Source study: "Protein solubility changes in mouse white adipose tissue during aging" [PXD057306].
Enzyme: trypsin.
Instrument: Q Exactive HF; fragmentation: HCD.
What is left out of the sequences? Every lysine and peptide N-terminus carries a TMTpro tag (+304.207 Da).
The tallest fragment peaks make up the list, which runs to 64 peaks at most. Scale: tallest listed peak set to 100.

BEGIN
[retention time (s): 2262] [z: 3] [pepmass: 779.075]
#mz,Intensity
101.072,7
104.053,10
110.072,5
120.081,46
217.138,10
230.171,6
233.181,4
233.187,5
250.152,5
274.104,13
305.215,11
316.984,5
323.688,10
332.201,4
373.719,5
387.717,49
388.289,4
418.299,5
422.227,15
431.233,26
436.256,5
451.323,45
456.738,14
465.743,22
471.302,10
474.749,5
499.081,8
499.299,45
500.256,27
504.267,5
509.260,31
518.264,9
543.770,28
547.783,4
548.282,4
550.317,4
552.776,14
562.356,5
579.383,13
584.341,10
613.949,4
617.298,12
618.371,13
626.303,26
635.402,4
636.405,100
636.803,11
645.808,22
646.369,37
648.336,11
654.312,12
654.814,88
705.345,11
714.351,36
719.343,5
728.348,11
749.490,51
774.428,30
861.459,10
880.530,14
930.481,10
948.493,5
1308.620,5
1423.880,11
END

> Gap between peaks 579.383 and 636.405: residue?
The two peaks differ by 57.022; this matches glycine (G), residue mass 57.021.

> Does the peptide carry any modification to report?
The answer is no.

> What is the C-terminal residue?
K = lysine.

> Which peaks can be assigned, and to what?
Q immonium 101.072, M immonium 104.053, H immonium 110.072, F immonium 120.081, b_2 2+ 250.152, SEG internal 274.104, tag ion 305.215, b_3 2+ 323.688, b_4 2+ 387.717, b_5-H2O 2+ 422.227, b_5 2+ 431.233, y_1 451.323, b_6-H2O 2+ 465.743, a_2 471.302, b_6 2+ 474.749, b_2 499.299, b_7-H2O 2+ 509.260, b_7 2+ 518.264, b_8-H2O 2+ 552.776, y_2-NH3 562.356, y_2 579.383, b_9-H2O 2+ 617.298, a_3 618.371, b_9 2+ 626.303, y_3 636.405, b_10-H2O 2+ 645.808, b_3 646.369, b_10 2+ 654.814, b_11-H2O 2+ 719.343, b_11 2+ 728.348, y_4 749.490, b_4 774.428, b_5 861.459, y_5 880.530, b_6-H2O 930.481, b_6 948.493, b_10 1308.620

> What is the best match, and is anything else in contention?
GHFQSSSSEGFMLGQK
Confidence: confident